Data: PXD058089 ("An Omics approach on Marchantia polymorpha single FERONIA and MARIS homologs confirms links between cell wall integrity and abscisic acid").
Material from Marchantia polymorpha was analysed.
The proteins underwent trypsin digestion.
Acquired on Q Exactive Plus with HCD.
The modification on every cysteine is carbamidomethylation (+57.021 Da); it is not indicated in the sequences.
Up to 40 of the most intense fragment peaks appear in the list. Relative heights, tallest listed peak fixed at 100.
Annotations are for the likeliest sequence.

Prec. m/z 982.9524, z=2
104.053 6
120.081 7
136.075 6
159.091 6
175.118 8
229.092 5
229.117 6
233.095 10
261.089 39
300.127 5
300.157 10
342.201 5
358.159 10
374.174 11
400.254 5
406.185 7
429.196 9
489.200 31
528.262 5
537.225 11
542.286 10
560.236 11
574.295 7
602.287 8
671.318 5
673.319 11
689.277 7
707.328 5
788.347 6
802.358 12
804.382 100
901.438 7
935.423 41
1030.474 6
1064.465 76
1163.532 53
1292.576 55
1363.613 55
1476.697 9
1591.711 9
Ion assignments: {"y(7)": 804.38, "y(9)": 1064.47, "y(12)": 1363.61, "y(11)": 1292.58, "y(10)": 1163.53, "y(8)": 935.42, "b(2)": 261.09, "b(4)": 489.20, "b(7)": 802.36, "b(3)": 374.17, "y(4)": 537.23, "b(6)": 673.32, "internal ELD": 358.16, "a(2)": 233.10, "y(14)": 1591.71, "internal DLAE": 429.20, "y(13)": 1476.70, "y(1)": 175.12, "b(5)": 602.29, "y(3)": 406.19, "b(8)": 901.44, "M immonium": 104.05, "internal LD": 229.12, "b(9)": 1030.47, "y(6)": 707.33, "internal LDL": 342.20}
Best hit: MELDLAEVEMPGLMACR
Estimated confidence: confident, 99%
Could also be: nothing close
PTMs: only the fixed ones
Chemical formula: C81H137N21O27S4
Monoisotopic mass: 1963.8876 Da
Precursor mass error: +1.4 ppm
Bonds covered: 13 of 16
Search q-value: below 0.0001
Measured neutral mass: 1963.890 Da
Residues whose order the peaks leave open: M1-E2, G12-L13, A15-C16